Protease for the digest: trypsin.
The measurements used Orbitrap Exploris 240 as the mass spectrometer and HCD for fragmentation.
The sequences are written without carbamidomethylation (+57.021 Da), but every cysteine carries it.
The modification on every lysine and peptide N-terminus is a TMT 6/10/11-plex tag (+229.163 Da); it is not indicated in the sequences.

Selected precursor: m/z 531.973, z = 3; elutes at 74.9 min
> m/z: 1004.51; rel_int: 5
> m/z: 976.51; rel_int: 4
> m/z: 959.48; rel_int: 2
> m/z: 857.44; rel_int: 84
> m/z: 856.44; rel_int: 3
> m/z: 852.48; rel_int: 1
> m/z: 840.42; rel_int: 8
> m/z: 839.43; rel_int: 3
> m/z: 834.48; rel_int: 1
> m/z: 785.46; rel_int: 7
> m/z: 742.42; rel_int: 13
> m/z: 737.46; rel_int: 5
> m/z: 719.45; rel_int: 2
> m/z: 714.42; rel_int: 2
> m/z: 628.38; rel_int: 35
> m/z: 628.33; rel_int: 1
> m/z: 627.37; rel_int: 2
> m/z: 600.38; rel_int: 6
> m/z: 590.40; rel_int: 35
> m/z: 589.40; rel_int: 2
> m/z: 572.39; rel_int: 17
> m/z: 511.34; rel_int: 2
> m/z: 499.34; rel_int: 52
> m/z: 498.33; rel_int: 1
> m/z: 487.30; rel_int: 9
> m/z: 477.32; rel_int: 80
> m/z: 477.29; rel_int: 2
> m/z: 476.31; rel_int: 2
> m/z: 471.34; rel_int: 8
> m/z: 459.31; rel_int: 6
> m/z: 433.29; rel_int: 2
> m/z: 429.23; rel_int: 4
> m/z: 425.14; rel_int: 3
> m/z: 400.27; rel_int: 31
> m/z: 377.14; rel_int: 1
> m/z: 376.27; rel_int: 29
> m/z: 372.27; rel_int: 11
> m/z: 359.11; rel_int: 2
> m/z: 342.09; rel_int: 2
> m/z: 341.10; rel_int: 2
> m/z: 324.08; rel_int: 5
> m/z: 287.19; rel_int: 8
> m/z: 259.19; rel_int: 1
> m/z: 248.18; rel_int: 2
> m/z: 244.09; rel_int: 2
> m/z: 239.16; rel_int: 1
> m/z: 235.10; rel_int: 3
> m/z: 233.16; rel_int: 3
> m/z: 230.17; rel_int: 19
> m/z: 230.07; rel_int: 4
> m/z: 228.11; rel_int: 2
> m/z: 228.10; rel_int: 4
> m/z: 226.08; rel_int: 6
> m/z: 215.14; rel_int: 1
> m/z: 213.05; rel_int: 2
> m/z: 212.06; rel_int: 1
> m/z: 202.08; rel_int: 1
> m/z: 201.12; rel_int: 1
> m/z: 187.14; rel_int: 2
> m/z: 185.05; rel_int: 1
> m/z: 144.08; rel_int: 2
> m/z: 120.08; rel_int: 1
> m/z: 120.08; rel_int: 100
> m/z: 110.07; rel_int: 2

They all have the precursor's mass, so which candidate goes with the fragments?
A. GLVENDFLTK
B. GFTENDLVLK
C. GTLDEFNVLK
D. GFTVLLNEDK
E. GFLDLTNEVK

Option A. Count the b and y ions that match: 12 for A, 2 for B, 2 for C, 2 for D and 2 for E.

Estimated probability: 99%
Peaks accounted for: 376.27 [y1]; 477.32 [y2]; 239.16 [y2++]; 590.40 [y3]; 737.46 [y4]; 852.48 [y5]; 287.19 [b1]; 400.27 [b2]; 499.34 [b3]; 628.38 [b4]; 742.42 [b5]; 857.44 [b6]; 1004.51 [b7]; 459.31 [y2-H2O]; 572.39 [y3-H2O]; 719.45 [y4-H2O]; 834.48 [y5-H2O]; 839.43 [b6-H2O]; 840.42 [b6-NH3]; 259.19 [a1]; 372.27 [a2]; 471.34 [a3]; 600.38 [a4]; 714.42 [a5]; 976.51 [a7]; 187.14 [int LT-CO]; 202.08 [int ND-CO]; 215.14 [int LT]; 226.08 [int EN-H2O]; 230.07 [int ND]; 244.09 [int EN]; 341.10 [int END-H2O]; 359.11 [int END]; 377.14 [int NDF]; 120.08 [F immonium]; 230.17 [intact tag]